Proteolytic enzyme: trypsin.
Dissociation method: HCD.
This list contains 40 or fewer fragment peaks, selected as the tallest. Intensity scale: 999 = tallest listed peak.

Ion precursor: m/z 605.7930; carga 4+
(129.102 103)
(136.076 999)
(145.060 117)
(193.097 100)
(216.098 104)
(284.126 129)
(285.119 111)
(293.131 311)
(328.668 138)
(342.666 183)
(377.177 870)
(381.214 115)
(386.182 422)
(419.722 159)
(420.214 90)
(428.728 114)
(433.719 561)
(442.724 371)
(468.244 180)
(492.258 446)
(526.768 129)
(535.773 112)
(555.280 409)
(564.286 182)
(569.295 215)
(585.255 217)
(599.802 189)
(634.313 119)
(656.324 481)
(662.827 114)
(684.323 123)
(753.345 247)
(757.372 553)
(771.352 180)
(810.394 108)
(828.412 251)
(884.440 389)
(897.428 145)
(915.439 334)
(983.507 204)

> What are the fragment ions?
- y3, 381.214
- y4, 468.244
- y5, 569.295
- y6, 656.324
- y6++, 328.668
- y7, 757.372
- y8, 828.412
- y9, 915.439
- b5, 585.255
- b5++, 293.131
- b6, 684.323
- b6++, 342.666
- b7, 771.352
- b7++, 386.182
- b8, 884.440
- b8++, 442.724
- b9, 983.507
- b9++, 492.258
- b10++, 535.773
- b11++, 564.286
- b12++, 599.802
- y1-H2O, 129.102
- y8-H2O, 810.394
- y9-H2O, 897.428
- b4-H2O, 420.214
- b5-H2O++, 284.126
- b7-H2O, 753.345
- b7-H2O++, 377.177
- b8-H2O++, 433.719
- b10-H2O++, 526.768
- b11-H2O++, 555.280
- b13-H2O++, 634.313
- b14-H2O++, 662.827
- internal-GS, 145.060
- internal-SGA, 216.098
- immonium Y, 136.076

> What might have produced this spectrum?
RHGSM[+15.9949]VSLVSGASGYSATSTSSFK (prob. 0.99)

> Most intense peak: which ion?
It is immonium Y at m/z 136.076: the immonium ion of tyrosine.